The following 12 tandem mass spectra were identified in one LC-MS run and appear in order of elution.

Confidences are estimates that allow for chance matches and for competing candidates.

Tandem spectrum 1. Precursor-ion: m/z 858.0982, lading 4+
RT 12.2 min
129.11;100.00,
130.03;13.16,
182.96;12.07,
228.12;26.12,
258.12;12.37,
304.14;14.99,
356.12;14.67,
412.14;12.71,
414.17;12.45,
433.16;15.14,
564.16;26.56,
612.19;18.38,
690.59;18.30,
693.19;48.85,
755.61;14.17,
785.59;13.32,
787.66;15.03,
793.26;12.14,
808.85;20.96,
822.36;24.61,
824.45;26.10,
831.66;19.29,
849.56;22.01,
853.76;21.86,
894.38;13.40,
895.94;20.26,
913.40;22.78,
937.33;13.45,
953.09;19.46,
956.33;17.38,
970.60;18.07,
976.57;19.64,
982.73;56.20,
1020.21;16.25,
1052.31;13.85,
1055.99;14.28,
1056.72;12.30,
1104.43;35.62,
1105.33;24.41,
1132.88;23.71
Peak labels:
228.12	b2
304.14	y2
356.12	b3
433.16	y3
564.16	y4
693.19	y5
822.36	y6
831.66	b21^3 or b14^2
853.76	parent-H2O^4
895.94	b15^2 or y22^3
937.33	y7
953.09	b16^2 or y15^2
956.33	b24^3
982.73	y24^3
1052.31	y8
Possible identities:
1) VKQEPYDEEGVNHHQNQDDDDDEEMEER: very likely, 90%
Modified residues: none

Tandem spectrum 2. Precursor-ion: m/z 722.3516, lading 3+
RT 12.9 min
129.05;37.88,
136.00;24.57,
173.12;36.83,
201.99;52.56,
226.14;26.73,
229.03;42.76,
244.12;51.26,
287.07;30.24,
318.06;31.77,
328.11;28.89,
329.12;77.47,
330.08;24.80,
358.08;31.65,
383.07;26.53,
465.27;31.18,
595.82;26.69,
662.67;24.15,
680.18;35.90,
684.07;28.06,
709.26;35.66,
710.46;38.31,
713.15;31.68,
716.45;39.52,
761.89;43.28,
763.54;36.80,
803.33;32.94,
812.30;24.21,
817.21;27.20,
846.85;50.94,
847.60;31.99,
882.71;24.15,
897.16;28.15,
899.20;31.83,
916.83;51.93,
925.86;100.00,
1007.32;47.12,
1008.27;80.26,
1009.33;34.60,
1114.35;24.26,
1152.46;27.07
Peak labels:
129.05	y1-H2O
201.99	b3
226.14	y2-H2O
244.12	y2
716.45	parent-H2O^3
803.33	y16^2
817.21	y8
846.85	y17^2
897.16	y18^2
925.86	y19^2
1152.46	y11
Possible identities:
1) SGGLGTSGSAHTPTHGNASPFPK: very likely, 90%
Modified residues: none

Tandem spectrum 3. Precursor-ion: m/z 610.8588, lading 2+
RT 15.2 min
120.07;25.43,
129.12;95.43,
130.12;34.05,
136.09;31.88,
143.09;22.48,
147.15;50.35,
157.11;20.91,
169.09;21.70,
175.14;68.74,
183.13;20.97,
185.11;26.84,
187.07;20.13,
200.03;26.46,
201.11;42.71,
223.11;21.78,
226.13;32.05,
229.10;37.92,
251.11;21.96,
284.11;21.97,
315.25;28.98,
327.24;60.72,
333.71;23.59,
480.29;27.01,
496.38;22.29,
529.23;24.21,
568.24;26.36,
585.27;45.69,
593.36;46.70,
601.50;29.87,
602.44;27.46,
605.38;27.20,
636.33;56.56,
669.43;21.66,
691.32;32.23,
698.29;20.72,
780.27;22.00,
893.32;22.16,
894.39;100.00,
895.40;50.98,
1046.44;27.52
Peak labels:
143.09	a2
157.11	y1-H2O
175.14	y1
284.11	y5-H2O^2
327.24	b3
568.24	y5-NH3
585.27	y5
636.33	b6
698.29	y6
894.39	y8
895.40	y8 isotope
1046.44	b10
Possible identities:
1) GLRPVLPPSER: very likely, 90%
Modified residues: none

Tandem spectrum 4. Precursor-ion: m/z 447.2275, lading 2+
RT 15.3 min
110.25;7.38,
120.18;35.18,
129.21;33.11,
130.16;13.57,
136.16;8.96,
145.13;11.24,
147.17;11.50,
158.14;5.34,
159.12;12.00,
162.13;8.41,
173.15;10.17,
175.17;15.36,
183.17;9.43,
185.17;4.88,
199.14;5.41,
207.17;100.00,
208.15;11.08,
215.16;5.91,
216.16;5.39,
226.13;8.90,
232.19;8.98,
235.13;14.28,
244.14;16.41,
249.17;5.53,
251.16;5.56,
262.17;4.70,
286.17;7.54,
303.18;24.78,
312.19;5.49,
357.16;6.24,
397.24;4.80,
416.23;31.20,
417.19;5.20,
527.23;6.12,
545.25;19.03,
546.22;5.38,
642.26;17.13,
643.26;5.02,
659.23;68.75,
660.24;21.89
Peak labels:
120.18	imm(F)
158.14	y1-NH3
175.17	y1
207.17	a2
215.16	y2-NH3
232.19	y2
235.13	b2
286.17	y3-NH3
303.18	y3
416.23	y4
417.19	y4 isotope
527.23	y5-H2O
545.25	y5
546.22	y5 isotope
659.23	y6
660.24	y6 isotope
Possible identities:
1) SFNELAGR: near certain, 99%
Modified residues: none

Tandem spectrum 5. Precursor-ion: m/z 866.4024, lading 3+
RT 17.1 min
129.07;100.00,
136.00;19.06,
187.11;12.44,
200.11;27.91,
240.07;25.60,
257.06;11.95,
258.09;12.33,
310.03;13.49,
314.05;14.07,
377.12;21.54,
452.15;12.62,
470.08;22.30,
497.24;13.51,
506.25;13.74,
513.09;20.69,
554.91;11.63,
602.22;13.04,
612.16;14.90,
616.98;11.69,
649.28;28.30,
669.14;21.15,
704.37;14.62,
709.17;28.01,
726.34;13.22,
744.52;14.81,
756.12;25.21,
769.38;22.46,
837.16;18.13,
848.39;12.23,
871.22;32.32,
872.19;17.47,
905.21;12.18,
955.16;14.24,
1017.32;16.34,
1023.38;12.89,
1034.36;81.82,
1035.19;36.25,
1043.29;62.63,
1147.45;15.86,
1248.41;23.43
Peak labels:
129.07	y1-H2O
136.00	imm(Y)
200.11	b2
257.06	b5^2
258.09	y2-H2O
377.12	y3
506.25	y4
513.09	b5
602.22	b11-H2O^2
669.14	y5
726.34	b13^2
756.12	y6
871.22	y7
872.19	y7 isotope
1017.32	y8-NH3
1034.36	y8
1035.19	y8 isotope
1043.29	y17^2
1147.45	y9
1248.41	y10
Possible identities:
1) AKPSEPPEQEQQTLYDSYETEK: very likely, 90%
Modified residues: none

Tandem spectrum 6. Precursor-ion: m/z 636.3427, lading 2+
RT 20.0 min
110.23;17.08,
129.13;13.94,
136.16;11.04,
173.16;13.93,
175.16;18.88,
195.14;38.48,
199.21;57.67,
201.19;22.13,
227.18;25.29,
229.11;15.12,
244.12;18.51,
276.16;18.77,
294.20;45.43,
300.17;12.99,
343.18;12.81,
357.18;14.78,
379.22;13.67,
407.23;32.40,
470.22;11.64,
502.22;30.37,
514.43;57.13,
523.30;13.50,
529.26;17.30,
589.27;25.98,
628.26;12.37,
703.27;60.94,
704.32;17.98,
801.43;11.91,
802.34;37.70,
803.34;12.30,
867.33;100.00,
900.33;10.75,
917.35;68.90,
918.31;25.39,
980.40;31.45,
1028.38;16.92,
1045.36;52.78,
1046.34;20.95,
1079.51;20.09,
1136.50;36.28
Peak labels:
175.16	y1
199.21	a2
227.18	b2
343.18	y6-H2O^2
470.22	b4
502.22	y4
523.30	y9^2
589.27	y5
628.26	parent-NH3^2
703.27	y6
704.32	y6 isotope
802.34	y7
803.34	y7 isotope
867.33	b8
900.33	y8-NH3
917.35	y8
918.31	y8 isotope
1028.38	y9-NH3
1045.36	y9
1046.34	y9 isotope
1079.51	b10-H2O
Possible identities:
1) LLQDVNSPVMR: near certain, 99%
Modified residues: none

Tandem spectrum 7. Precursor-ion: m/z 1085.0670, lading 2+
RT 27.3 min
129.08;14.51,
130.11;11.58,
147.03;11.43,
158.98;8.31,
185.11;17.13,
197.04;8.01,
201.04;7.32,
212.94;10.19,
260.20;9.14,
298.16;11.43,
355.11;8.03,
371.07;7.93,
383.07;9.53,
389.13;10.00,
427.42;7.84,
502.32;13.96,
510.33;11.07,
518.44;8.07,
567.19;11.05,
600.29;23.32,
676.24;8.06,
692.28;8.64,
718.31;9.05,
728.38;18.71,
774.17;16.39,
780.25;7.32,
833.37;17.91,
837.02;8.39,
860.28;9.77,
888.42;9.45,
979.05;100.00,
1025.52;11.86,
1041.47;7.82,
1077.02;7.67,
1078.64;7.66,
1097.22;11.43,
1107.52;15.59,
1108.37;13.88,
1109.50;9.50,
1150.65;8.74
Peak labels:
129.08	y1-H2O
147.03	y1
185.11	a2
212.94	b2
260.20	y2
371.07	y3-H2O
389.13	y3
502.32	y4
510.33	b5
600.29	y5-NH3
718.31	y6
833.37	y7
888.42	b8
979.05	y17^2
1077.02	parent-NH3^2
1078.64	a10
Possible identities:
1) VIPVTLHQSMMVDTDLEIK: near certain, 99%
Modified residues: none

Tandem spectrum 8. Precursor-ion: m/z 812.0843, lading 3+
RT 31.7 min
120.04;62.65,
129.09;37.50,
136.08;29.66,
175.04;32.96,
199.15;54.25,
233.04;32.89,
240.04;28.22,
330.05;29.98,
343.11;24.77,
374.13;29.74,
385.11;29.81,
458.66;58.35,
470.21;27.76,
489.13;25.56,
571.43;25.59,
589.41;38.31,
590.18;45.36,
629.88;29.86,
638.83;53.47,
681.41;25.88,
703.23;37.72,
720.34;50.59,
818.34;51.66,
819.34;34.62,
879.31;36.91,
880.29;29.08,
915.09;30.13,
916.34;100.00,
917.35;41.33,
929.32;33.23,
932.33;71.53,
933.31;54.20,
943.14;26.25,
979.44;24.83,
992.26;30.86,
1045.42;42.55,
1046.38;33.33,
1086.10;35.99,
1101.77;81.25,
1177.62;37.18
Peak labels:
120.04	imm(F)
175.04	y1
233.04	b2
240.04	b5^2
374.13	y3
489.13	y4
589.41	b11^2
590.18	y5
638.83	b12^2
703.23	y6
818.34	y7
819.34	y7 isotope
932.33	y8
933.31	y8 isotope
979.44	y17^2
1045.42	y9
1046.38	y9 isotope
1101.77	y20^2
1177.62	b11
Possible identities:
1) MTSGTFRPLGEVILNDLTDAQR: near certain, 99%
Modified residues: none

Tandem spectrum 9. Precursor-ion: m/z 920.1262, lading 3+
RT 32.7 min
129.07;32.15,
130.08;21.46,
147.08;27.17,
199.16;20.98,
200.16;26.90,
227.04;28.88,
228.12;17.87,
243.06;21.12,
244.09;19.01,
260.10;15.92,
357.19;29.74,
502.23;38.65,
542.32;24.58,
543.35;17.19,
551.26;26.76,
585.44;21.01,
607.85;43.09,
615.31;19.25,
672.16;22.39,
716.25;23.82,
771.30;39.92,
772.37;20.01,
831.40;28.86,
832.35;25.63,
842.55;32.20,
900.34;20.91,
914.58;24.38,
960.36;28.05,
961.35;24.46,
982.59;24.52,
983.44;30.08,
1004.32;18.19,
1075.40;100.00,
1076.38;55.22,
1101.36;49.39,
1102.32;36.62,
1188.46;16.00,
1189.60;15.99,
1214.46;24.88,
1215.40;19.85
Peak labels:
129.07	y1-H2O
147.08	y1
243.06	y2-NH3
260.10	y2
357.19	b3
502.23	y4
551.26	b10^2
607.85	b11^2
615.31	y5
672.16	b6
716.25	y6 or y12^2
771.30	b7
772.37	b7 isotope
831.40	y7
842.55	b15^2
900.34	b8
960.36	y8
1075.40	y9
1076.38	y9 isotope
1101.36	b10
1102.32	b10 isotope
1188.46	y10
1214.46	b11
1215.40	b11 isotope
Possible identities:
1) KLDADEVESNLLENLDEDTLNQIK: near certain, 99%
Modified residues: none

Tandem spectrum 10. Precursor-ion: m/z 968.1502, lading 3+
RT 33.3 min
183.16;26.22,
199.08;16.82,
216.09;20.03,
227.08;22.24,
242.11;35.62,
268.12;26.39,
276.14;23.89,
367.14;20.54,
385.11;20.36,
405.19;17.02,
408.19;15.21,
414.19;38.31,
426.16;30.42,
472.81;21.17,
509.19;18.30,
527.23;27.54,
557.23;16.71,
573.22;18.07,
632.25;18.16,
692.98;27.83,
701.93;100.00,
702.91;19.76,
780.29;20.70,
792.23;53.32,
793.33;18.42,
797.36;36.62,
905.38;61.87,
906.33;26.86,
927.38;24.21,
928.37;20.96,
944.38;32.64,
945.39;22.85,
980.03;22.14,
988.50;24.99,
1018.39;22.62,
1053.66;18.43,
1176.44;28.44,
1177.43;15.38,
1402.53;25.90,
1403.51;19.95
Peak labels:
268.12	b3-H2O
276.14	y2
405.19	y3
414.19	b4
472.81	b9^2
509.19	b5-H2O
527.23	b5
632.25	y5
701.93	y12^2
780.29	b8-NH3
792.23	y6
793.33	y6 isotope
797.36	b8
905.38	y7
906.33	y7 isotope
927.38	b9-NH3
944.38	b9
945.39	b9 isotope
980.03	y17^2
1018.39	y8
1053.66	y18^2
1176.44	y10
1177.43	y10 isotope
1402.53	y12
1403.51	y12 isotope
Possible identities:
1) ATLQIGNVM[Oxidation]PLSQMPEGTIIC[Carbamidomethyl]NLEEK: very likely, 85%
2) ATLQIGNVMPLSQM[Oxidation]PEGTIIC[Carbamidomethyl]NLEEK: long shot, 5%
These differ only in where the modification sits.
Modified residues: oxidation on M9 and carbamidomethylation on C21

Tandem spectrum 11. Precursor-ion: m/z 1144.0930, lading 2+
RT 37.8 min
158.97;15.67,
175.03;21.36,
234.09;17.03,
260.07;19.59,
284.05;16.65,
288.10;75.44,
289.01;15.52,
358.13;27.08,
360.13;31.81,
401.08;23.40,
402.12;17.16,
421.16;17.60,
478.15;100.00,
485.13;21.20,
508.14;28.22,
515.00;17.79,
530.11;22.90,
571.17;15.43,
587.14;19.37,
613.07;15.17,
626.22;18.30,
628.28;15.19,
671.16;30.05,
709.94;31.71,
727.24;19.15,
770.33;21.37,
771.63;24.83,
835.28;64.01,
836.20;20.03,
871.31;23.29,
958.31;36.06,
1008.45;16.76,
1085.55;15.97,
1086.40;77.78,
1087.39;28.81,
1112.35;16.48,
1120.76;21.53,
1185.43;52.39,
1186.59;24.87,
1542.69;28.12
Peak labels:
158.97	imm(W)
175.03	y1
260.07	a2
288.10	b2
401.08	b3
421.16	y3
508.14	y4
530.11	b4
613.07	b5-H2O
671.16	y5
727.24	b6-H2O
770.33	y6
871.31	y7
958.31	y8
1086.40	y9
1087.39	y9 isotope
1185.43	y10
1186.59	y10 isotope
1542.69	y13
Possible identities:
1) TWLETNPFLVQSTVYSFVR: near certain, 99%
Modified residues: none

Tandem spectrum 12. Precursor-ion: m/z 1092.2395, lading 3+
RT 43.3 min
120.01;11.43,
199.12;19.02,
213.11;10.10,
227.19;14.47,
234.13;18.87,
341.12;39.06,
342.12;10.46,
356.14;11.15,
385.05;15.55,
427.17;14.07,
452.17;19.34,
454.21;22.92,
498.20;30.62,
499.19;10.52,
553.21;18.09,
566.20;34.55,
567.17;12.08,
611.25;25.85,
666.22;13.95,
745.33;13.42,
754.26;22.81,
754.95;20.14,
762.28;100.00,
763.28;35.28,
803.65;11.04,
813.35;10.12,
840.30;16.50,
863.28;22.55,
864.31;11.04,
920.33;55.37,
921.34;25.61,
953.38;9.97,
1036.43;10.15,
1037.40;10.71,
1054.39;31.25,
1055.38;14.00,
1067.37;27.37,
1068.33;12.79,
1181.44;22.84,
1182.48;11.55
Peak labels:
120.01	imm(F)
199.12	a2
227.19	b2
234.13	y2
356.14	b3
427.17	b4
452.17	y4
498.20	b5
499.19	b5 isotope
566.20	y5
567.17	y5 isotope
611.25	b6
745.33	y7-NH3 or b14-H2O^2
754.26	b14^2
762.28	y7
763.28	y7 isotope
840.30	b8
863.28	y8
864.31	y8 isotope
920.33	y9
921.34	y9 isotope
953.38	b9
1036.43	b10-H2O
1037.40	b10-NH3
1054.39	b10
1055.38	b10 isotope
1067.37	y10
1068.33	y10 isotope
1181.44	y11
1182.48	y11 isotope
Possible identities:
1) LIEAALNDLTPDQIVLFVQNFGTPVNSMSK: near certain, 99%
Modified residues: none

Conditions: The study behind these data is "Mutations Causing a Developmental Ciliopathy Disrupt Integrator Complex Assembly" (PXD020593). The study's record names Drosophila melanogaster and Homo sapiens. Protease used: trypsin. Source instrument: Orbitrap Fusion. MS2 resolution: low (0.5 m/z tolerance).